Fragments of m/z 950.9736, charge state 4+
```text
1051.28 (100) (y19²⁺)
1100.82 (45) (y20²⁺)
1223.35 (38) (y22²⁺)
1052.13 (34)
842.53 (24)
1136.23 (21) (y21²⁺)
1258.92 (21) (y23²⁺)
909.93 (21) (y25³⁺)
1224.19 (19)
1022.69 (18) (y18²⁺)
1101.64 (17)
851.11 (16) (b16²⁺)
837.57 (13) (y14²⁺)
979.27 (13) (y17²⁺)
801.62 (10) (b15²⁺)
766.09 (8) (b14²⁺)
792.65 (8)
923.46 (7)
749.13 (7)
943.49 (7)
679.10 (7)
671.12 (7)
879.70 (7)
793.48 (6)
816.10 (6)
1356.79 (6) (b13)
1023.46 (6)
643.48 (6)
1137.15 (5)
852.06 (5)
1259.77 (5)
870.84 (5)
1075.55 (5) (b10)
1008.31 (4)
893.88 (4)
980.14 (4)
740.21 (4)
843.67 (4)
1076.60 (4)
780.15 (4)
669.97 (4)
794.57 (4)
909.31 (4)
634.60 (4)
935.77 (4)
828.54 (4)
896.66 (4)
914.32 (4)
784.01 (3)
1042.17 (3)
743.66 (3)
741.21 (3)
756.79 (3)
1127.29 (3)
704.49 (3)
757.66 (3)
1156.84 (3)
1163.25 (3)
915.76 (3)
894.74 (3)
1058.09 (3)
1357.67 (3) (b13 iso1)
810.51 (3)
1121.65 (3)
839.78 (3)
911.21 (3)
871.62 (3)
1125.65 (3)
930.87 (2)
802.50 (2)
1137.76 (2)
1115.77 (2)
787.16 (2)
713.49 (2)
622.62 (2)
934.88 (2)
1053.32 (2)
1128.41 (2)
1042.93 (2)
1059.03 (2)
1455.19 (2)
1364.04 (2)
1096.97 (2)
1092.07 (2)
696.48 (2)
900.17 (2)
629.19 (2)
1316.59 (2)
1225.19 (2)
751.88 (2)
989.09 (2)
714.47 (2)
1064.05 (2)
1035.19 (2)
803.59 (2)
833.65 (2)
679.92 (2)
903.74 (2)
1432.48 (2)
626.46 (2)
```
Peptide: ALHFNTYGGNPLAC[Propionamide]AVGSAVLDVIEEEKIQENAEK
Probability correct: 40%
Close rivals: anything else, 60%
Measured neutral mass: 3799.865 Da

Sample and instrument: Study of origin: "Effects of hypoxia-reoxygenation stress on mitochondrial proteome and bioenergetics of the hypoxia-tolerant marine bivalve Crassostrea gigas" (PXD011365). The origin of the sample is Magallana gigas. Recorded for this sample: material: gill mitochondria; extract: phosphoprotein-enriched mitochondrial proteins. Peptides were produced with trypsin as the protease. Fragmentation = CID. Expect fragment mass errors of up to 0.5 m/z.